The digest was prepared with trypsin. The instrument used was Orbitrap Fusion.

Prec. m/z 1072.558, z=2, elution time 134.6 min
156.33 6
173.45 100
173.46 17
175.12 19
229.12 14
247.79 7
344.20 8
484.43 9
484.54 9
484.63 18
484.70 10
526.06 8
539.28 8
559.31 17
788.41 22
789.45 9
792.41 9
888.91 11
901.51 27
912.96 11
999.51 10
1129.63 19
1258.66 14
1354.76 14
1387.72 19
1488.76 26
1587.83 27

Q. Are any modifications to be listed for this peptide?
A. Nope.

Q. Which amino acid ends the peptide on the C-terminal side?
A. That is arginine (R).

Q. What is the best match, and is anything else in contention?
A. {"EVLSQVTEEEVISNLAEVR": "firm, 99%"}

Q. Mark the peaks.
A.
y1	175.12
y7	788.41
y8	901.51
y10	1129.63
y11	1258.66
y12	1387.72
y13	1488.76
y14	1587.83
b2	229.12
y18-NH3++	999.51
b5-H2O	539.28

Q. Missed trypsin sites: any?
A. No missed sites.